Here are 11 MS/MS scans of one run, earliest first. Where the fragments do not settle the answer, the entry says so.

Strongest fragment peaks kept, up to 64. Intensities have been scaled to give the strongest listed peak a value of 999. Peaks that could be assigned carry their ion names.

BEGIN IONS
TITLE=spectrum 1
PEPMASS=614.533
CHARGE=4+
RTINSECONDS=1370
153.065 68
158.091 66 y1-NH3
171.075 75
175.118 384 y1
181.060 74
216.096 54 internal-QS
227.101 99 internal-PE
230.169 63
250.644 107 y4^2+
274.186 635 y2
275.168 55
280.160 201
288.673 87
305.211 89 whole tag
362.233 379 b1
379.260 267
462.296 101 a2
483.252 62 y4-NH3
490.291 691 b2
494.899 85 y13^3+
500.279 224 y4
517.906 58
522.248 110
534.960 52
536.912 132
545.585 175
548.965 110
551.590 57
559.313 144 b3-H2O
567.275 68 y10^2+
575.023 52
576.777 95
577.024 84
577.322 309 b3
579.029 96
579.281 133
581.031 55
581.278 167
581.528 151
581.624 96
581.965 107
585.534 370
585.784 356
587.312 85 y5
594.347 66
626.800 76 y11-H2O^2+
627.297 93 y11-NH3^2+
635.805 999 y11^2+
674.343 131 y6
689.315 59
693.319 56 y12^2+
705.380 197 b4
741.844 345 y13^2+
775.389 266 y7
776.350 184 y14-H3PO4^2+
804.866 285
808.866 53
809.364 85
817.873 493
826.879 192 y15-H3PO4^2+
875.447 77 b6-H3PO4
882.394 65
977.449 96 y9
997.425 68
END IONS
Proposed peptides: {"(tmtpro)-GQSQTS(ph)PDHRSDTSSPEVR": 0.95}

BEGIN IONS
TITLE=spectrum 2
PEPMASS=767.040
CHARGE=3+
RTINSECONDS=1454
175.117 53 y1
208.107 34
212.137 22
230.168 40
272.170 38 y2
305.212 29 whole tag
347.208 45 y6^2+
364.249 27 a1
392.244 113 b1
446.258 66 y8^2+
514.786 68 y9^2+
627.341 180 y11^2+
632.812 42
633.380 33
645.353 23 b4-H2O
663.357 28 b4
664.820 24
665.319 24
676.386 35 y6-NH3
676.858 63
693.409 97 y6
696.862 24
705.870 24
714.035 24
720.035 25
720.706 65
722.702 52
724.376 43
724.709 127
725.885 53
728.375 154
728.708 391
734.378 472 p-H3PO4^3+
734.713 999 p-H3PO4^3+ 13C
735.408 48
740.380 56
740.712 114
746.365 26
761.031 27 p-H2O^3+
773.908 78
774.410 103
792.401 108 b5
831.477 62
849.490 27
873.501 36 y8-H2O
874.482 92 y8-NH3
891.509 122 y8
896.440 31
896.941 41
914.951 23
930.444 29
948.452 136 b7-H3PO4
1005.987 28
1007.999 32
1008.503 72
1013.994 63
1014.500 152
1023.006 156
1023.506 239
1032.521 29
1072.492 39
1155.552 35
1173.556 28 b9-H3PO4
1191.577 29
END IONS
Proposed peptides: {"(tmtpro)-SPSSESS(ph)PQHPTPPARPR": 0.75, "(tmtpro)-SPSSES(ph)SPQHPTPPARPR": 0.20}
Same sequence; the site is what is uncertain.

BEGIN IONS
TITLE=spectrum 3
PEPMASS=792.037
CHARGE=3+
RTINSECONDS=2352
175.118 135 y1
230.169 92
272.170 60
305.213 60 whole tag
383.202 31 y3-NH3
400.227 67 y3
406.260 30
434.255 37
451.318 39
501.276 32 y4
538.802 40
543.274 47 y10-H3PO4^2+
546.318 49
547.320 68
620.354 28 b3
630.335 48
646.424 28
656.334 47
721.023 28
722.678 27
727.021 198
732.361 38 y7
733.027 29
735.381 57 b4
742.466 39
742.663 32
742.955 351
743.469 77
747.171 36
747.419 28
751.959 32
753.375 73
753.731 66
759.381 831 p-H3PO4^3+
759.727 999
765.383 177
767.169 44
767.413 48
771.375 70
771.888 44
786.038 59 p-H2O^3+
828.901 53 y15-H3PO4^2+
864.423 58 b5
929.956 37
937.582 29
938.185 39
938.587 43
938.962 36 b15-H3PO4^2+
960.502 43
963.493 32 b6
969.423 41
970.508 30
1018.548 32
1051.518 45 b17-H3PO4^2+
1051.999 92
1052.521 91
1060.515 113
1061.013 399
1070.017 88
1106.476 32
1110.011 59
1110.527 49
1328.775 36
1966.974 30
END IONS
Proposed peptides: {"(tmtpro)-SIDDEVVEQRS(ph)GSSTPQR": 0.85, "(tmtpro)-SIDDEVVEQRSGSS(ph)TPQR": 0.05, "(tmtpro)-SIDDEVVEQRSGS(ph)STPQR": 0.05}
Same sequence; the site is what is uncertain.

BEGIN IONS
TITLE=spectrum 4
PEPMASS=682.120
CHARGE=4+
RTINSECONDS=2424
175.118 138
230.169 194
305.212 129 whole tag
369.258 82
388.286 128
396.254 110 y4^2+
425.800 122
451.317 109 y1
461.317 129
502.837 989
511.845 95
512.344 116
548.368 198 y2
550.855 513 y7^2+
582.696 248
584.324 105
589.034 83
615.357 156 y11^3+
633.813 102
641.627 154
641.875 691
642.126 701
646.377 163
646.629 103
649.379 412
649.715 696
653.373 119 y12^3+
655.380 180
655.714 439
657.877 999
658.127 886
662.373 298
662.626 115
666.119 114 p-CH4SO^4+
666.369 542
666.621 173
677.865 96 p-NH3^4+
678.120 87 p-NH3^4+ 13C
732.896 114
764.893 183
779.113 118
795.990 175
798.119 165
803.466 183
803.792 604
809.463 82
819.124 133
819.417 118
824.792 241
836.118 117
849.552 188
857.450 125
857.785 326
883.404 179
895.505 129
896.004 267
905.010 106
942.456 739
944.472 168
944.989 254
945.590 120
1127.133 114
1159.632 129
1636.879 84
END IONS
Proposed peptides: {"(tmtpro)-TNTM(ox)NGSK(tmtpro)S(ph)PVISRPK(tmtpro)": 0.35, "(tmtpro)-T(ph)NTM(ox)NGSK(tmtpro)SPVISRPK(tmtpro)": 0.25, "(tmtpro)-TNT(ph)M(ox)NGSK(tmtpro)SPVISRPK(tmtpro)": 0.20, "(tmtpro)-TNTM(ox)NGS(ph)K(tmtpro)SPVISRPK(tmtpro)": 0.10}
Same sequence; the site is what is uncertain.

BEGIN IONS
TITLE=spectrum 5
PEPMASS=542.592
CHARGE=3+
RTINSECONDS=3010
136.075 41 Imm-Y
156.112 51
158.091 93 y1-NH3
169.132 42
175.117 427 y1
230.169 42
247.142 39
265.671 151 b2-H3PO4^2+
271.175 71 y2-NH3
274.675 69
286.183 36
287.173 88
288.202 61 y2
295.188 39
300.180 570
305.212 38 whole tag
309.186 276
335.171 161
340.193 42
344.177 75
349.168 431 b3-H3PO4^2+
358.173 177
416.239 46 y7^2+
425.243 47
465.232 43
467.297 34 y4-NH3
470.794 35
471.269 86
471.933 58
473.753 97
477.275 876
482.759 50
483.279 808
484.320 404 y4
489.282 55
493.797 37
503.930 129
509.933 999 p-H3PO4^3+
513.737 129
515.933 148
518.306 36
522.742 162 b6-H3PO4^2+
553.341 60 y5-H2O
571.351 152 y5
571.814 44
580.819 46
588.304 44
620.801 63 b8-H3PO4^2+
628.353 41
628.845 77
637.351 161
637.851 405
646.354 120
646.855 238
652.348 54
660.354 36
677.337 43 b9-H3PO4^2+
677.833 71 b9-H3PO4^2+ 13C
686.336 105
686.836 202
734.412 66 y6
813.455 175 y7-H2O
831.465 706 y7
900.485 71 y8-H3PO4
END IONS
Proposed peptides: {"(tmtpro)-S(ph)RS(ph)PYSPVLR": 0.99}

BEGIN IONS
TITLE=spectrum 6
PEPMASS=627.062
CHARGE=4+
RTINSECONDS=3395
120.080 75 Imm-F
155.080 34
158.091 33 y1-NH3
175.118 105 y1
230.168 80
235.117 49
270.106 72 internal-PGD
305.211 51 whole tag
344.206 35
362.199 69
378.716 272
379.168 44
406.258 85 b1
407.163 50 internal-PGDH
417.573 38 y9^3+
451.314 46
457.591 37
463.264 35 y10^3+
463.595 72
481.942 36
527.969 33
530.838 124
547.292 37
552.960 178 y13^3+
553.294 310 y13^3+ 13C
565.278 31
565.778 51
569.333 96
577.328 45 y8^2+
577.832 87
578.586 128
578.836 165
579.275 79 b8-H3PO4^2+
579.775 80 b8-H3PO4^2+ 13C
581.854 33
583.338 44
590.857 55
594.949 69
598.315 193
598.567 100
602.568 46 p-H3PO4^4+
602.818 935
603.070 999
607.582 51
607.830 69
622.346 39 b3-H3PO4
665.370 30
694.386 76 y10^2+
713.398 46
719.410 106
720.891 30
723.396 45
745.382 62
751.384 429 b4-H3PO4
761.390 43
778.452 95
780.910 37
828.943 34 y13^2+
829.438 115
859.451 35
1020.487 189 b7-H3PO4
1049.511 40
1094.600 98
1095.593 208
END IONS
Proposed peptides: {"(tmtpro)-TFS(ph)EPGDHPGMLTSGK(tmtpro)R": 0.90}

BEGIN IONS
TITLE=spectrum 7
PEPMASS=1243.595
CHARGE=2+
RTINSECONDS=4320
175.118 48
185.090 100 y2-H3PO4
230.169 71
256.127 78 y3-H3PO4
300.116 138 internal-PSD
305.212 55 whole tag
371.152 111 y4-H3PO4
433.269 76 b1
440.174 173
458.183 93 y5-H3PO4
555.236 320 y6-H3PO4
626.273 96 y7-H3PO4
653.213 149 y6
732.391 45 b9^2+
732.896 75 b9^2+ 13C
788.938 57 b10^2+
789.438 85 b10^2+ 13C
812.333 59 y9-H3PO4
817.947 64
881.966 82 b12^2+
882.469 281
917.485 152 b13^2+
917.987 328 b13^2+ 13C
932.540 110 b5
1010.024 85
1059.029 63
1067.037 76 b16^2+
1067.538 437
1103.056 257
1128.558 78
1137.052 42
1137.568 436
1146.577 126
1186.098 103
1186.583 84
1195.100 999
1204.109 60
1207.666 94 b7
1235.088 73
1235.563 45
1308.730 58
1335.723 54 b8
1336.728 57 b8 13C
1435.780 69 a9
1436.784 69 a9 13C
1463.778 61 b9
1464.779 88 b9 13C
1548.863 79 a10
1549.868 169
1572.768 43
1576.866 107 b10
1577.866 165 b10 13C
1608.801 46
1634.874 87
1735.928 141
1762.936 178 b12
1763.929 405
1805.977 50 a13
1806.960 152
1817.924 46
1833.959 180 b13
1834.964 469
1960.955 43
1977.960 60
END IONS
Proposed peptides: {"(tmtpro)-QTRLEFQQQLGEAPSDAS(ph)P": 0.98}

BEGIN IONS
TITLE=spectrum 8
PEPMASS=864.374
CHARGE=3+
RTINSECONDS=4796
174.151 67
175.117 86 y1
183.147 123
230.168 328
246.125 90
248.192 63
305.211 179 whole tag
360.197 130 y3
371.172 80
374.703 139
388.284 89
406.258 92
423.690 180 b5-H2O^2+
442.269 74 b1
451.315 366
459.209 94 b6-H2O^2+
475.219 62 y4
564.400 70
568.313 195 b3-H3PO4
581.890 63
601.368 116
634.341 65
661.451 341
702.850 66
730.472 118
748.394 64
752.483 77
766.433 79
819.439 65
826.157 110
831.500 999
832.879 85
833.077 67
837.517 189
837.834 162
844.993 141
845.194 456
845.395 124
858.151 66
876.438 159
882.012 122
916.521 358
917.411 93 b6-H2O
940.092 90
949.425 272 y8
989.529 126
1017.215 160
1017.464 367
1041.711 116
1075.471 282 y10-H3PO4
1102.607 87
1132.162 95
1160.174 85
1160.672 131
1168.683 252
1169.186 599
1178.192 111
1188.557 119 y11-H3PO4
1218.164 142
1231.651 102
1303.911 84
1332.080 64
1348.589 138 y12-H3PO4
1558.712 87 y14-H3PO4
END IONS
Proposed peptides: {"(tmtpro)-HGS(ph)PTAPIC(cam)LGS(ph)PEFTDQGR": 0.90}

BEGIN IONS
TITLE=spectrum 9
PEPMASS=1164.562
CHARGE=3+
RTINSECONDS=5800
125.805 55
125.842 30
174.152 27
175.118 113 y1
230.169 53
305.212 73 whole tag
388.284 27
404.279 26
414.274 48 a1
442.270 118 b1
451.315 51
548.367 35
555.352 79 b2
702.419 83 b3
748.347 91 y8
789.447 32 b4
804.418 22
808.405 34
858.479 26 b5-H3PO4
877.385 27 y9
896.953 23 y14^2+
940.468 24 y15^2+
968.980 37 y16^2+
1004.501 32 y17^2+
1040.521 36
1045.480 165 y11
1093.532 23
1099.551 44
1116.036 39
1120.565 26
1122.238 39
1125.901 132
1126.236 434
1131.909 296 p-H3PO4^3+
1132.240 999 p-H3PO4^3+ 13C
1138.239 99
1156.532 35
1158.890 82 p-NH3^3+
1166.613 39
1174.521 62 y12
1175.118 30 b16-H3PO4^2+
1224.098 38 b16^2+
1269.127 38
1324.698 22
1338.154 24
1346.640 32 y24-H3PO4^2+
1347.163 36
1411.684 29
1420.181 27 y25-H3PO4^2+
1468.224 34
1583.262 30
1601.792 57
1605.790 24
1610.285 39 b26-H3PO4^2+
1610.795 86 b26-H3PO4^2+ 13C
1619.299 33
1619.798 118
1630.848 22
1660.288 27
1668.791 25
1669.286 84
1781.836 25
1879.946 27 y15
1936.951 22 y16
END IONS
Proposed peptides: {"(tmtpro)-HLFSS(ph)TENLAAGSWK(tmtpro)EPAEGGGLSSDR": 0.70, "(tmtpro)-HLFSST(ph)ENLAAGSWK(tmtpro)EPAEGGGLSSDR": 0.25}
Same sequence; the site is what is uncertain.

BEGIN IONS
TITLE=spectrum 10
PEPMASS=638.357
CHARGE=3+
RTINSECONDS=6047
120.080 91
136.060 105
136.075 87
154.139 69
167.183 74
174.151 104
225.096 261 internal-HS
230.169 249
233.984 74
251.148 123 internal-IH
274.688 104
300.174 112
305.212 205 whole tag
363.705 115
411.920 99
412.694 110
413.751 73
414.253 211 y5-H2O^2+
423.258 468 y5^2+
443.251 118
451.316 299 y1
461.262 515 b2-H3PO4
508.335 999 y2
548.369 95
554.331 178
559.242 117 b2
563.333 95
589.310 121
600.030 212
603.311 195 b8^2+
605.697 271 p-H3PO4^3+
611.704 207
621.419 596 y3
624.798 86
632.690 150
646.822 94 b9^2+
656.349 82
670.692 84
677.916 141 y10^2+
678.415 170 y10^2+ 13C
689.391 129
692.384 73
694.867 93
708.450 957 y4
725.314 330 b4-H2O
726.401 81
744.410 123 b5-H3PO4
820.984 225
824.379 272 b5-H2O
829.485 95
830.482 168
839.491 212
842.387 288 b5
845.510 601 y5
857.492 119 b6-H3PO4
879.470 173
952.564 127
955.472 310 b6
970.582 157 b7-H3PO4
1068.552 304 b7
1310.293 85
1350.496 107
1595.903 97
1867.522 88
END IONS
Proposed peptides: {"(tmtpro)-SS(ph)PSVLIHSLGK(tmtpro)": 0.75, "(tmtpro)-S(ph)SPSVLIHSLGK(tmtpro)": 0.25}
Same sequence; the site is what is uncertain.

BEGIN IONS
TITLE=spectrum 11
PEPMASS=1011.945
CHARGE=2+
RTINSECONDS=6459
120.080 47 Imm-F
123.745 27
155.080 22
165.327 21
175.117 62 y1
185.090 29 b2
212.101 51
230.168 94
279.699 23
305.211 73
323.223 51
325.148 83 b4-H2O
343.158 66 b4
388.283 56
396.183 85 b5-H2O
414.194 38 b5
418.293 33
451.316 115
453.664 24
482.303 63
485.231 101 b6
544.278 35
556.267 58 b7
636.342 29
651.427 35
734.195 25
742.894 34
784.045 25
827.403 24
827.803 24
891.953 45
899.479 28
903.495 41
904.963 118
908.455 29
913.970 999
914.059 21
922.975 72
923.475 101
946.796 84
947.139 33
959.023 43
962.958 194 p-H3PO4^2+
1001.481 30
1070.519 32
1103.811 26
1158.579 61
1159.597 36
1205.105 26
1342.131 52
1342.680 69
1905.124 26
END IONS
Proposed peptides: {"(ac)-AAGTAAALAFLS(ph)QES(ph)RTR": 0.45, "(ac)-AAGTAAALAFLSQES(ph)RT(ph)R": 0.25, "(ac)-AAGTAAALAFLS(ph)QESRT(ph)R": 0.20}
Same sequence; the site is what is uncertain.

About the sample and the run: The study's record names Homo sapiens and Bos taurus. Recorded for this sample: strain: Expi293; material: cell line tryptic peptides; treatment: pooled quench conditions; extract: phosphopeptide enriched (Zr IMAC); pooled channels: Tris, hydroxylamine, methylamine quench. Cleavage enzyme: trypsin. Peptides were fragmented with HCD and the spectra were recorded on Orbitrap Ascend.